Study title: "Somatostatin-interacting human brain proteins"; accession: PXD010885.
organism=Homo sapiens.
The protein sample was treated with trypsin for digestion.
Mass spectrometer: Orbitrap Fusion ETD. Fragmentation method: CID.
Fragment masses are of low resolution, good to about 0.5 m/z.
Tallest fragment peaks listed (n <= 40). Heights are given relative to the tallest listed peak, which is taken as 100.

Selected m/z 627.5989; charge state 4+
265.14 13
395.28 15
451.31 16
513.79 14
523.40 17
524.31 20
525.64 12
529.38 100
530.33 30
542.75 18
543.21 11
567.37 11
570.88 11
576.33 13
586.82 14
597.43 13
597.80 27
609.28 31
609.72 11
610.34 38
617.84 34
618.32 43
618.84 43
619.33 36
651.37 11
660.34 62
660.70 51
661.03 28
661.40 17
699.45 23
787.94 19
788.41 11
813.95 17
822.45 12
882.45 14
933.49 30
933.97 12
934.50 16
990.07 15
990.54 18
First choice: [iTRAQ8plex]-VYAEDPYK[iTRAQ8plex]SFGLPSIGR
Certainty: fairly confident, 90%
PTMs: an iTRAQ 8-plex tag on the N-terminus and an iTRAQ 8-plex tag on K8; Formula: C102[13C]14H179N27[15N]2O32; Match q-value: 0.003; Protein's organism: Homo sapiens
Ion assignments: 265.14 -> y5++ | 529.38 -> y5 | 530.33 -> y5 isotope | 567.37 -> b2 | 610.34 -> a3 | 699.45 -> y7 | 787.94 -> b8++ | 813.95 -> y12++ | 822.45 -> b9-H2O++ | 882.45 -> b5 | 933.97 -> b11++ | 990.54 -> b12++